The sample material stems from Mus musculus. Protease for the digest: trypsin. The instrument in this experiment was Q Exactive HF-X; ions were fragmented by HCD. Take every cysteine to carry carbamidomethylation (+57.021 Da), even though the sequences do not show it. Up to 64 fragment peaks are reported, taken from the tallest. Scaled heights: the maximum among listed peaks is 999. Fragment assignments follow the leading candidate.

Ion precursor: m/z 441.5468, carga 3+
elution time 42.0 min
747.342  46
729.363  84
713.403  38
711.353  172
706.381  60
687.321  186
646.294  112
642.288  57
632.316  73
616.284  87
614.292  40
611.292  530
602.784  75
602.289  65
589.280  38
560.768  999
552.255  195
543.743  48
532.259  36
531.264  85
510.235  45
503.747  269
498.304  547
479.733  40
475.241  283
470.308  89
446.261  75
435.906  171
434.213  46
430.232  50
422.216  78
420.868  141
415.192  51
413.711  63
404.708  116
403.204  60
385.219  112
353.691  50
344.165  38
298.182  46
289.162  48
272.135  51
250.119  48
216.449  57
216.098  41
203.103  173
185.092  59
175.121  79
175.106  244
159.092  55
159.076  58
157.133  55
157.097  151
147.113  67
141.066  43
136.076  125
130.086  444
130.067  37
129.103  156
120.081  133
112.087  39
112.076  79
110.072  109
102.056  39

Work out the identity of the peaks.
m/z 175.12: y1 +R
m/z 289.16: y2 +N
m/z 475.24: y3 +W
m/z 687.32: y5 +PD
m/z 344.17: y5^2
m/z 422.22: y6^2 +R
m/z 503.75: y7^2 +Y
m/z 560.77: y8^2 +N
m/z 611.29: y9^2 +T
m/z 203.10: b2 +TT
m/z 272.14: y2-NH3
m/z 552.26: y8-NH3^2
m/z 602.29: y9-H2O^2
m/z 602.78: y9-NH3^2
m/z 185.09: b2-H2O
m/z 175.11: a2
m/z 216.10: internal-TN
m/z 434.21: internal-NYR
m/z 112.09: R-NH3 immonium
m/z 136.08: Y immonium
m/z 159.09: W immonium

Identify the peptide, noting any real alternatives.
TTNYRPDWNR
Reliability: 0.99

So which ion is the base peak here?
That peak, m/z 560.768, is y8^2: the last 8 residues (NYRPDWNR), charge 2+.